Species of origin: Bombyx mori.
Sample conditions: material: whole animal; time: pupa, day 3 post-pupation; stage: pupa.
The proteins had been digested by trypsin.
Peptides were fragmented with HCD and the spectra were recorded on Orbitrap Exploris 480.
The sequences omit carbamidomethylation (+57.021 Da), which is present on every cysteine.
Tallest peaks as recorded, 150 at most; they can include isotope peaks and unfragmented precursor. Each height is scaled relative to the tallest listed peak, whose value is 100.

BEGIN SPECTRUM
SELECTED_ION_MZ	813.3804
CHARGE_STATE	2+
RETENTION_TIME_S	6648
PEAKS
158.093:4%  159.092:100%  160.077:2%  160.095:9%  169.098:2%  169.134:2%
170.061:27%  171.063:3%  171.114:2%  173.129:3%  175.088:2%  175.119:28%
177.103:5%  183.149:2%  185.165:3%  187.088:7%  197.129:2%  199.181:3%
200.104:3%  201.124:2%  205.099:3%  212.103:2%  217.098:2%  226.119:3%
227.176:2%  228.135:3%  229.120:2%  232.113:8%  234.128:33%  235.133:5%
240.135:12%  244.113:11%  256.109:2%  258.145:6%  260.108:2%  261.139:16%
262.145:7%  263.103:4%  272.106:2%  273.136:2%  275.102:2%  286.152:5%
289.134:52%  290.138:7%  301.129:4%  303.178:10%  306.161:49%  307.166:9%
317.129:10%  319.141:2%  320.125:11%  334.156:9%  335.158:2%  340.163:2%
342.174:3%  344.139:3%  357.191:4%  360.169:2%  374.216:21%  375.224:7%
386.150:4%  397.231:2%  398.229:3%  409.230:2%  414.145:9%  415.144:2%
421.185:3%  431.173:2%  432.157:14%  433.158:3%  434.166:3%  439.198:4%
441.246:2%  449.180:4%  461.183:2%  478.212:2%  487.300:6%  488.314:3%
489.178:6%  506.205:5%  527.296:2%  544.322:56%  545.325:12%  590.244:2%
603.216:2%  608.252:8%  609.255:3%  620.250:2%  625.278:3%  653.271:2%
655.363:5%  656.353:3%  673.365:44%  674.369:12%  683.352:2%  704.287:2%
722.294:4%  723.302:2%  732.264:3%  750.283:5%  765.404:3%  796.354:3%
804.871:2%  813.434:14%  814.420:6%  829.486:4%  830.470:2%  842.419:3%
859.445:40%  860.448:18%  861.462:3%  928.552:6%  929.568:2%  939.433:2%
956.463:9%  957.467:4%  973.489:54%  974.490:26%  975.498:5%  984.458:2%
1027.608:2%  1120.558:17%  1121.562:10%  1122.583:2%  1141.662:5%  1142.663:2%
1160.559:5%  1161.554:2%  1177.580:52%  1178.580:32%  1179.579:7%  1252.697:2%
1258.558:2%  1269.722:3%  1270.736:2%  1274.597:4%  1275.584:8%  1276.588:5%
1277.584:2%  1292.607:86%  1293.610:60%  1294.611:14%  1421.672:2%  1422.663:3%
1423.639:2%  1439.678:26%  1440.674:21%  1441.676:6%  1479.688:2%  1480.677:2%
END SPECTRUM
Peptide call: WFDGFNWEGLAQR
Probability correct: 0.99
Other candidates: none close
Modifications: none
Calculated mass: 1624.7423 Da
Share of listed intensity explained: 69%
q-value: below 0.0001
Precursor neutral mass: 1624.746 Da
Explained peaks:
  159.092 immonium W
  1292.607 y11
  1293.610 y11 M+1
  544.322 y5
  973.489 y8
  1177.580 y10
  306.161 a2
  673.365 y6
  859.445 y7
  1178.580 y10 M+1
  175.119 y1
  974.490 y8 M+1
  1439.678 y12
  374.216 y3
  1440.674 y12 M+1
  860.448 y7 M+1
  1120.558 y9
  1294.611 y11 M+2
  545.325 y5 M+1
  674.369 y6 M+1
  320.125 int FDG
  1121.562 y9 M+1
  303.178 y2
  160.095 immonium W M+1
  307.166 a2 M+1
  956.463 y8-NH3
  334.156 b2
  1275.584 y11-NH3
  1179.579 y10 M+2
  1441.676 y12 M+2
  487.300 y4
  286.152 y2-NH3
  975.498 y8 M+2
  1276.588 y11-NH3 M+1
  506.205 b4
  750.283 b6-NH3
  177.103 int GF-CO
  1160.559 y10-NH3
  263.103 int FD
  957.467 y8-NH3 M+1
  357.191 y3-NH3
  301.129 int NW
  1274.597 y11-H2O
  449.180 b3
  158.093 y1-NH3
  434.166 int DGFN
  1422.663 y12-H2O M+1
  625.278 a5
  421.185 a3
  842.419 y7-NH3
  200.104 int AQ
  205.099 int GF
  527.296 y5-NH3
  319.141 int GFN
  1161.554 y10-NH3 M+1
  653.271 b5
  171.114 int GL
  431.173 b3-H2O
  273.136 int NW-CO
  1421.672 y12-H2O
  478.212 a4
  804.871 precursor-NH3^2+
  1277.584 y11-NH3 M+2
  335.158 b2 M+1